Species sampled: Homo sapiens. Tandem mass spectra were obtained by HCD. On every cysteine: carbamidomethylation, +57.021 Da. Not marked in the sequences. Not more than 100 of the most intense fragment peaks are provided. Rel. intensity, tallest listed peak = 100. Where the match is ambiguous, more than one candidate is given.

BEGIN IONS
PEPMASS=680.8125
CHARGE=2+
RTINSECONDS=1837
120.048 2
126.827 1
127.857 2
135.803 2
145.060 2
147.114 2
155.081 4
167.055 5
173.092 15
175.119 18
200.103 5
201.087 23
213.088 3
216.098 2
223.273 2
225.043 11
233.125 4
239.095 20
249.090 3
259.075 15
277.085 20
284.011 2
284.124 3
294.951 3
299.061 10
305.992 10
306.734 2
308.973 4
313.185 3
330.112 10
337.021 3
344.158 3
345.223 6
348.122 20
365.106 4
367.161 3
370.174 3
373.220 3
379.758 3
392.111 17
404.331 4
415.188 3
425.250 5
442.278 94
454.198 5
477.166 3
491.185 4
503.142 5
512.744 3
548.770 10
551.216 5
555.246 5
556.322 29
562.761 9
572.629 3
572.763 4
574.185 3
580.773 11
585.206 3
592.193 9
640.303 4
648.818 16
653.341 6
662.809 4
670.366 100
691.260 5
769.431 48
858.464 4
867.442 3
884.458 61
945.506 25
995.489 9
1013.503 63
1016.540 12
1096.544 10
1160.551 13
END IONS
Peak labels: y1 (175.119) | y3 (345.223) | y4 (442.278) | y5 (556.322) | y6 (670.366) | y7 (769.431) | y8 (884.458) | y9 (1013.503) | y10++ (580.773) | b2 (201.087) | b3 (348.122) | b4 (477.166) | b5 (592.193) | b6 (691.260) | y4-NH3 (425.250) | y6-NH3 (653.341) | y9-H2O (995.489) | y10-CH4SO (1096.544) | y10-CH4SO++ (548.770) | b3-CH4SO (284.124) | b3-H2O (330.112) | b5-H2O (574.185) | a2 (173.092) | precursor-CH4SO++ (648.818) | int PG (155.081) | int EM(ox)-CO (249.090) | int EM(ox)-H2O (259.075) | int EM(ox) (277.085) | int M(ox)ED (392.111)
Ranking:
  AEM(ox)EDVNNPGLR: 0.99
Monoisotopic mass: 1359.6089 Da; Source protein: Mitochondrial tRNA methylthiotransferase CDK5RAP1 (CDK5RAP1, Q96SZ6)